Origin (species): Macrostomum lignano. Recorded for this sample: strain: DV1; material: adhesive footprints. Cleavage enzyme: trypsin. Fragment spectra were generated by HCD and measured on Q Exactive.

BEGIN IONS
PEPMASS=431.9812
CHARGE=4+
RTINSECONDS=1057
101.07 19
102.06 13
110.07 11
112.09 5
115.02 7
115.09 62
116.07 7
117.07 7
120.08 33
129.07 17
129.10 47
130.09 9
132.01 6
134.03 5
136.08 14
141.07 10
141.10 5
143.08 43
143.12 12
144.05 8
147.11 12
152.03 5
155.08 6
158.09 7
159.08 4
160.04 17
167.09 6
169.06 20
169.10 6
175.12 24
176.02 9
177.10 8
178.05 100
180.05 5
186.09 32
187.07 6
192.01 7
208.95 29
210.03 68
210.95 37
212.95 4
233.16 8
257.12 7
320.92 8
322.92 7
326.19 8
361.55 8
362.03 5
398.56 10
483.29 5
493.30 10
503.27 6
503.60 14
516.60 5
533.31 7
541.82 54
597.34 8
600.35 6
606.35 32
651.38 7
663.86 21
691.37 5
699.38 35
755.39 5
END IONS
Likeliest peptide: AAGQADEPTKRPNTIR (very high, 99%)
Modifications: none
Precursor error: -0.5 ppm
Explained intensity: 35%
Cleavages seen: 8 of 15
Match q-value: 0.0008
Neutral mass: 1723.896 Da
Fragment annotation: {"a2": 115.09, "y9++": 541.82, "b2": 143.08, "y12++": 699.38, "y10++": 606.35, "y1": 175.12, "y11++": 663.86, "imm(Q)": 101.07, "imm(E)": 102.06, "y8++": 493.30, "y9+++": 361.55, "y10-H2O++": 597.34, "y1-NH3": 158.09, "y9-NH3++": 533.31, "internal AGQ": 257.12, "y5": 600.35, "imm(R-NH3)": 112.09}